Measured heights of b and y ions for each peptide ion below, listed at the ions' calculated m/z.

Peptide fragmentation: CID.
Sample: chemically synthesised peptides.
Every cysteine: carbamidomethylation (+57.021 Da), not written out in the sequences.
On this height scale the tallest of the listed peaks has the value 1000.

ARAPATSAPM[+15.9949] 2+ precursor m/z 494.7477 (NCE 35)
x: 823.442, h: 40, assignment: b9
x: 761.350, h: 20, assignment: y8
x: 726.389, h: 940, assignment: b8
x: 690.313, h: 20, assignment: y7
x: 655.352, h: 50, assignment: b7
x: 568.320, h: 60, assignment: b6
x: 522.223, h: 20, assignment: y5
x: 467.272, h: 70, assignment: b5
x: 459.229, h: 30, assignment: y9^2+
x: 421.175, h: 60, assignment: y4
x: 412.225, h: 90, assignment: b9^2+
x: 363.698, h: 30, assignment: b8^2+
x: 334.143, h: 60, assignment: y3
x: 299.183, h: 20, assignment: b3
x: 263.106, h: 1000, assignment: y2
x: 228.146, h: 10, assignment: b2
x: 166.053, h: 90, assignment: y1

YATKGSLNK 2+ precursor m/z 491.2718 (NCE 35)
x: 835.431, h: 240, assignment: b8
x: 818.473, h: 210, assignment: y8
x: 747.436, h: 920, assignment: y7
x: 721.388, h: 150, assignment: b7
x: 646.388, h: 340, assignment: y6
x: 608.304, h: 40, assignment: b6
x: 521.272, h: 30, assignment: b5
x: 518.293, h: 1000, assignment: y5
x: 464.250, h: 200, assignment: b4
x: 461.272, h: 90, assignment: y4
x: 418.219, h: 20, assignment: b8^2+
x: 409.740, h: 550, assignment: y8^2+
x: 374.240, h: 650, assignment: y3
x: 336.155, h: 140, assignment: b3
x: 323.698, h: 50, assignment: y6^2+
x: 261.156, h: 120, assignment: y2
x: 235.108, h: 360, assignment: b2
x: 231.140, h: 20, assignment: y4^2+
x: 147.113, h: 100, assignment: y1

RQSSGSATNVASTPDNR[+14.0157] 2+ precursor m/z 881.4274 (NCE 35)
x: 1605.746, h: 10, assignment: y16
x: 1573.720, h: 60, assignment: b16
x: 1477.688, h: 10, assignment: y15
x: 1459.677, h: 1000, assignment: b15
x: 1303.624, h: 10, assignment: y13
x: 1247.597, h: 110, assignment: b13
x: 1146.550, h: 30, assignment: b12
x: 1088.533, h: 10, assignment: y10
x: 1059.518, h: 80, assignment: b11
x: 988.481, h: 40, assignment: b10
x: 987.485, h: 10, assignment: y9
x: 889.412, h: 10, assignment: b9
x: 873.442, h: 130, assignment: y8
x: 775.369, h: 10, assignment: b8
x: 774.374, h: 30, assignment: y7
x: 703.337, h: 20, assignment: y6
x: 616.305, h: 20, assignment: y5
x: 603.284, h: 10, assignment: b6
x: 515.257, h: 30, assignment: y4
x: 303.178, h: 370, assignment: y2

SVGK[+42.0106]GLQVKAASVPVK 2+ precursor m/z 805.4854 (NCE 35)
x: 1463.858, h: 70, assignment: b15
x: 1423.863, h: 40, assignment: y14
x: 1366.842, h: 10, assignment: y13
x: 1267.737, h: 780, assignment: b13
x: 1196.736, h: 460, assignment: y12
x: 1168.668, h: 80, assignment: b12
x: 1139.715, h: 100, assignment: y11
x: 1081.636, h: 310, assignment: b11
x: 1026.631, h: 280, assignment: y10
x: 1010.599, h: 110, assignment: b10
x: 939.562, h: 40, assignment: b9
x: 898.572, h: 250, assignment: y9
x: 811.467, h: 100, assignment: b8
x: 799.504, h: 100, assignment: y8
x: 761.969, h: 90, assignment: y15^2+
x: 732.433, h: 30, assignment: b15^2+
x: 712.399, h: 1000, assignment: b7
x: 683.924, h: 210, assignment: y13^2+
x: 682.898, h: 30, assignment: b14^2+
x: 671.409, h: 250, assignment: y7
x: 634.372, h: 30, assignment: b13^2+
x: 600.372, h: 190, assignment: y6
x: 598.872, h: 80, assignment: y12^2+
x: 584.340, h: 90, assignment: b6
x: 570.361, h: 20, assignment: y11^2+
x: 541.322, h: 10, assignment: b11^2+
x: 529.334, h: 110, assignment: y5
x: 505.803, h: 10, assignment: b10^2+
x: 471.256, h: 20, assignment: b5
x: 470.285, h: 30, assignment: b9^2+
x: 449.790, h: 20, assignment: y9^2+
x: 442.302, h: 60, assignment: y4
x: 414.235, h: 50, assignment: b4
x: 400.255, h: 20, assignment: y8^2+
x: 343.234, h: 670, assignment: y3
x: 246.181, h: 30, assignment: y2

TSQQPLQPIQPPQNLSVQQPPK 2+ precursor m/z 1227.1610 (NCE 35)
x: 1985.045, h: 10, assignment: b18
x: 1856.986, h: 20, assignment: b17
x: 1798.981, h: 30, assignment: y16
x: 1670.922, h: 680, assignment: y15
x: 1573.870, h: 10, assignment: y14
x: 1460.786, h: 130, assignment: y13
x: 1443.759, h: 80, assignment: b13
x: 1332.727, h: 1000, assignment: y12
x: 1315.700, h: 20, assignment: b12
x: 1235.674, h: 10, assignment: y11
x: 1133.121, h: 20, assignment: y20^2+
x: 1121.595, h: 380, assignment: b10
x: 1069.092, h: 50, assignment: y19^2+
x: 1010.563, h: 50, assignment: y9
x: 1005.063, h: 240, assignment: y18^2+
x: 993.536, h: 80, assignment: b9
x: 899.994, h: 10, assignment: y16^2+
x: 896.520, h: 10, assignment: y8
x: 783.436, h: 210, assignment: y7
x: 730.896, h: 10, assignment: y13^2+
x: 655.341, h: 30, assignment: b6
x: 597.336, h: 10, assignment: y5
x: 445.204, h: 10, assignment: b4

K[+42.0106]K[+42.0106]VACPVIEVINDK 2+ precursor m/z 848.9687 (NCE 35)
x: 1550.825, h: 80, assignment: b13
x: 1526.825, h: 10, assignment: y13
x: 1435.798, h: 40, assignment: b12
x: 1356.719, h: 910, assignment: y12
x: 1321.755, h: 120, assignment: b11
x: 1257.651, h: 970, assignment: y11
x: 1208.671, h: 140, assignment: b10
x: 1186.614, h: 630, assignment: y10
x: 1109.602, h: 100, assignment: b9
x: 1026.583, h: 1000, assignment: y9
x: 980.560, h: 210, assignment: b8
x: 929.530, h: 40, assignment: y8
x: 867.476, h: 90, assignment: b7
x: 830.462, h: 770, assignment: y7
x: 775.916, h: 110, assignment: b13^2+
x: 768.407, h: 20, assignment: b6
x: 763.916, h: 80, assignment: y13^2+
x: 718.403, h: 220, assignment: b12^2+
x: 717.378, h: 330, assignment: y6
x: 678.863, h: 20, assignment: y12^2+
x: 671.354, h: 330, assignment: b5
x: 661.381, h: 100, assignment: b11^2+
x: 604.839, h: 90, assignment: b10^2+
x: 593.810, h: 40, assignment: y10^2+
x: 588.335, h: 230, assignment: y5
x: 555.305, h: 40, assignment: b9^2+
x: 513.795, h: 10, assignment: y9^2+
x: 511.324, h: 230, assignment: b4
x: 489.267, h: 230, assignment: y4
x: 440.287, h: 410, assignment: b3
x: 434.241, h: 20, assignment: b7^2+
x: 376.183, h: 130, assignment: y3
x: 341.218, h: 270, assignment: b2
x: 262.140, h: 30, assignment: y2

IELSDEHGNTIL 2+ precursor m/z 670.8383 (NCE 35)
x: 1209.575, h: 30, assignment: b11
x: 1098.543, h: 190, assignment: y10
x: 1096.491, h: 280, assignment: b10
x: 995.443, h: 70, assignment: b9
x: 985.458, h: 120, assignment: y9
x: 898.427, h: 40, assignment: y8
x: 881.400, h: 20, assignment: b8
x: 824.378, h: 40, assignment: b7
x: 783.400, h: 30, assignment: y7
x: 687.320, h: 20, assignment: b6
x: 654.357, h: 60, assignment: y6
x: 614.296, h: 180, assignment: y11^2+
x: 605.291, h: 1000, assignment: b11^2+
x: 558.277, h: 80, assignment: b5
x: 549.775, h: 130, assignment: y10^2+
x: 548.749, h: 490, assignment: b10^2+
x: 517.298, h: 20, assignment: y5
x: 498.225, h: 30, assignment: b9^2+
x: 493.233, h: 30, assignment: y9^2+
x: 460.277, h: 10, assignment: y4
x: 443.250, h: 40, assignment: b4
x: 441.204, h: 30, assignment: b8^2+
x: 356.218, h: 50, assignment: b3
x: 346.234, h: 20, assignment: y3
x: 327.682, h: 10, assignment: y6^2+
x: 245.186, h: 70, assignment: y2
x: 243.134, h: 110, assignment: b2

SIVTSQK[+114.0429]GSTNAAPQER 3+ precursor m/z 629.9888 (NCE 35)
x: 1359.686, h: 20, assignment: b13
x: 1103.569, h: 20, assignment: b10
x: 1030.491, h: 10, assignment: y10
x: 1002.521, h: 20, assignment: b9
x: 973.470, h: 10, assignment: y9
x: 915.489, h: 40, assignment: b8
x: 886.438, h: 30, assignment: y8
x: 858.468, h: 120, assignment: b7
x: 857.424, h: 30, assignment: b16^2+
x: 844.422, h: 1000, assignment: y15^2+
x: 794.887, h: 800, assignment: y14^2+
x: 792.902, h: 20, assignment: b15^2+
x: 785.390, h: 120, assignment: y7
x: 744.363, h: 310, assignment: y13^2+
x: 728.873, h: 20, assignment: b14^2+
x: 700.847, h: 120, assignment: y12^2+
x: 680.347, h: 350, assignment: b13^2+
x: 671.347, h: 340, assignment: y6
x: 644.828, h: 250, assignment: b12^2+
x: 636.818, h: 20, assignment: y11^2+
x: 616.330, h: 80, assignment: b6
x: 609.310, h: 90, assignment: b11^2+
x: 600.310, h: 480, assignment: y5
x: 552.288, h: 50, assignment: b10^2+
x: 529.273, h: 730, assignment: y4
x: 515.749, h: 110, assignment: y10^2+
x: 501.764, h: 40, assignment: b9^2+
x: 488.271, h: 40, assignment: b5
x: 487.239, h: 40, assignment: y9^2+
x: 458.248, h: 20, assignment: b8^2+
x: 443.723, h: 40, assignment: y8^2+
x: 432.220, h: 20, assignment: y3
x: 429.738, h: 20, assignment: b7^2+
x: 401.239, h: 80, assignment: b4
x: 393.199, h: 30, assignment: y7^2+
x: 304.162, h: 30, assignment: y2
x: 300.192, h: 120, assignment: b3
x: 265.140, h: 90, assignment: y4^2+
x: 201.123, h: 110, assignment: b2

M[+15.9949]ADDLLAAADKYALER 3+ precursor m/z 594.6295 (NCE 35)
x: 817.923, h: 333, assignment: y15^2+
x: 782.404, h: 1000, assignment: y14^2+
x: 779.441, h: 28, assignment: y6
x: 724.891, h: 278, assignment: y13^2+
x: 667.377, h: 139, assignment: y12^2+
x: 651.346, h: 83, assignment: y5
x: 610.835, h: 306, assignment: y11^2+
x: 554.293, h: 139, assignment: y10^2+
x: 518.775, h: 83, assignment: y9^2+
x: 488.283, h: 56, assignment: y4
x: 483.256, h: 56, assignment: y8^2+
x: 447.738, h: 28, assignment: y7^2+
x: 417.246, h: 28, assignment: y3
x: 390.224, h: 56, assignment: y6^2+
x: 219.080, h: 56, assignment: b2

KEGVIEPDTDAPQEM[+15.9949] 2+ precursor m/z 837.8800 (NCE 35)
x: 1509.707, h: 30, assignment: b14
x: 1417.615, h: 20, assignment: y13
x: 1380.664, h: 130, assignment: b13
x: 1261.525, h: 60, assignment: y11
x: 1252.606, h: 20, assignment: b12
x: 1155.553, h: 810, assignment: b11
x: 1148.441, h: 210, assignment: y10
x: 1084.516, h: 230, assignment: b10
x: 1019.399, h: 940, assignment: y9
x: 969.489, h: 50, assignment: b9
x: 868.441, h: 80, assignment: b8
x: 807.319, h: 80, assignment: y7
x: 755.357, h: 240, assignment: b14^2+
x: 753.414, h: 20, assignment: b7
x: 706.271, h: 70, assignment: y6
x: 690.836, h: 30, assignment: b13^2+
x: 656.361, h: 1000, assignment: b6
x: 591.244, h: 180, assignment: y5
x: 527.319, h: 250, assignment: b5
x: 520.207, h: 730, assignment: y4
x: 485.248, h: 20, assignment: b9^2+
x: 423.154, h: 20, assignment: y3
x: 414.235, h: 40, assignment: b4
x: 295.096, h: 40, assignment: y2
x: 258.145, h: 20, assignment: b2

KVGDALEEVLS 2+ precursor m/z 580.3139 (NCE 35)
x: 1054.578, h: 80, assignment: b10
x: 941.494, h: 610, assignment: b9
x: 932.457, h: 20, assignment: y9
x: 842.425, h: 110, assignment: b8
x: 760.409, h: 10, assignment: y7
x: 713.383, h: 80, assignment: b7
x: 689.372, h: 10, assignment: y6
x: 584.340, h: 60, assignment: b6
x: 527.793, h: 1000, assignment: b10^2+
x: 471.256, h: 420, assignment: b5
x: 447.245, h: 50, assignment: y4
x: 421.716, h: 20, assignment: b8^2+
x: 400.219, h: 30, assignment: b4
x: 357.195, h: 20, assignment: b7^2+
x: 318.202, h: 10, assignment: y3
x: 219.134, h: 110, assignment: y2

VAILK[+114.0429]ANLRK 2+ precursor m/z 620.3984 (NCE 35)
x: 1140.721, h: 10, assignment: y9
x: 1093.684, h: 150, assignment: b9
x: 1069.684, h: 70, assignment: y8
x: 956.600, h: 310, assignment: y7
x: 937.583, h: 100, assignment: b8
x: 843.516, h: 550, assignment: y6
x: 824.499, h: 70, assignment: b7
x: 710.456, h: 90, assignment: b6
x: 639.419, h: 180, assignment: b5
x: 601.378, h: 710, assignment: y5
x: 570.864, h: 420, assignment: y9^2+
x: 547.346, h: 260, assignment: b9^2+
x: 535.346, h: 1000, assignment: y8^2+
x: 530.341, h: 310, assignment: y4
x: 478.804, h: 520, assignment: y7^2+
x: 469.295, h: 170, assignment: b8^2+
x: 422.262, h: 250, assignment: y6^2+
x: 416.298, h: 110, assignment: y3
x: 412.753, h: 30, assignment: b7^2+
x: 397.281, h: 40, assignment: b4
x: 355.732, h: 140, assignment: b6^2+
x: 303.214, h: 130, assignment: y2
x: 301.193, h: 10, assignment: y5^2+
x: 284.197, h: 150, assignment: b3